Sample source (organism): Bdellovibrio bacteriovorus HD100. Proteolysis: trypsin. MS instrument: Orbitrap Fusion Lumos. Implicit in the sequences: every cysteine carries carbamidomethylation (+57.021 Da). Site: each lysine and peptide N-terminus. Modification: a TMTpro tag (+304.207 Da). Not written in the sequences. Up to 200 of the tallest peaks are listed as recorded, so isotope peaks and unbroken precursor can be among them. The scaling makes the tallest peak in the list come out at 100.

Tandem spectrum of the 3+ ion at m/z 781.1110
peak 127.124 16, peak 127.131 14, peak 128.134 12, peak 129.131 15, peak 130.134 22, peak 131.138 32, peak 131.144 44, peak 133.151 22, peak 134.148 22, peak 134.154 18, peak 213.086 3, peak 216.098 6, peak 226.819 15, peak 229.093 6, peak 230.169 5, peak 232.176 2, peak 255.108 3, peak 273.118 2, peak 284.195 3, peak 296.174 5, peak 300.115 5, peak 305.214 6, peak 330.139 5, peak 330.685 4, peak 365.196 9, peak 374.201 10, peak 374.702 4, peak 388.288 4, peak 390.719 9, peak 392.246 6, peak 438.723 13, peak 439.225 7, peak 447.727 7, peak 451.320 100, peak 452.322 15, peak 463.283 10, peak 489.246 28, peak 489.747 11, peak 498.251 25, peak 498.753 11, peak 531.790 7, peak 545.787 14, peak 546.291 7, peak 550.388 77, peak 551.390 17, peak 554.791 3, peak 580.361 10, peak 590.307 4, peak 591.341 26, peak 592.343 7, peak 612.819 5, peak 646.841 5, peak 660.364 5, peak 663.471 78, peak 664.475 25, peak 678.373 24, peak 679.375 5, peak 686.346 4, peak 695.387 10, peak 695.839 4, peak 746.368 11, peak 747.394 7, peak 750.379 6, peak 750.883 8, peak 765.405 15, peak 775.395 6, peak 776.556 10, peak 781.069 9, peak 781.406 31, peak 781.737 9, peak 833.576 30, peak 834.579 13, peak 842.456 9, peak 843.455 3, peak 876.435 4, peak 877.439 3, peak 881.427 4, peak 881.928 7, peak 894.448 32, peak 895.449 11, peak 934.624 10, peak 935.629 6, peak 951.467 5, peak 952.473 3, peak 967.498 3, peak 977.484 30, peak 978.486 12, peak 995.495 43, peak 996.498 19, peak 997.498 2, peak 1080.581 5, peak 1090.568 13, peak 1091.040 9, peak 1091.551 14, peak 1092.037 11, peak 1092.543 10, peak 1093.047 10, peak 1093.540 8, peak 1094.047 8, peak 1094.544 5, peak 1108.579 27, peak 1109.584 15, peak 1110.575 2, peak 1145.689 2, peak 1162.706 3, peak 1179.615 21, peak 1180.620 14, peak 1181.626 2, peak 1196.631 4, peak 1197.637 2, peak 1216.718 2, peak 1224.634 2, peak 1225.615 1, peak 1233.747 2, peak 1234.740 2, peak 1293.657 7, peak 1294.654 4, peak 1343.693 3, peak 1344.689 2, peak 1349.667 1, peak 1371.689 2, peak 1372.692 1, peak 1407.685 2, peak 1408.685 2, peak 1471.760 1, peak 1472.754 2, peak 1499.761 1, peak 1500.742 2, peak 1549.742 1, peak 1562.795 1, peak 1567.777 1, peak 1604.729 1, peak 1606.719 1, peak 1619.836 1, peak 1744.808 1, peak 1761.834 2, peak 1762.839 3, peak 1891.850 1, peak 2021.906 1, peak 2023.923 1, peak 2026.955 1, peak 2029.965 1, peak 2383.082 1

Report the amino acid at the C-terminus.
Lysine (K).

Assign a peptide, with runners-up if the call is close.
SAQSSETIANNTGILVK (confident)

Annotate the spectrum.
tag reporter = 127.124, tag reporter = 127.131, tag reporter = 128.134, tag reporter = 129.131, tag reporter = 130.134, tag reporter = 131.138, tag reporter = 131.144, tag reporter = 133.151, tag reporter = 134.148, tag reporter = 134.154, internal-QS = 216.098, internal-NN = 229.093, internal-NTG-H2O = 255.108, internal-NTG = 273.118, internal-GIL = 284.195, tag ion = 305.214, internal-NNT = 330.139, b1 = 392.246, y1 = 451.320, y1+i = 452.322, b2 = 463.283, y2 = 550.388, y2+i = 551.390, b3 = 591.341, b3+i = 592.343, b4-H2O = 660.364, y3 = 663.471, y3+i = 664.475, b4 = 678.373, b4+i = 679.375, b5-H2O = 747.394, b5 = 765.405, y4 = 776.556, y5 = 833.576, y5+i = 834.579, b6-H2O = 876.435, b6-H2O+i = 877.439, b6 = 894.448, b6+i = 895.449, y6 = 934.624, y6+i = 935.629, a7 = 967.498, b7-H2O = 977.484, b7-H2O+i = 978.486, b7 = 995.495, b7+i = 996.498, b7+2i = 997.498, b8-H2O = 1090.568, b8-NH3 = 1091.551, b8 = 1108.579, b8+i = 1109.584, y8-NH3 = 1145.689, y8 = 1162.706, b9 = 1179.615, b9+i = 1180.620, b9+2i = 1181.626, y9-NH3 = 1216.718, y9 = 1233.747, y9+i = 1234.740, b10 = 1293.657, b10+i = 1294.654
Looks chimeric with: GRFDNVSGSFQFDEK, 3+, precursor 781.07. Ions: y2 = 580.361, y3 = 695.387, y4 = 842.456, b7 = 1080.581, b9 = 1224.634, b10 = 1371.689, b11 = 1499.761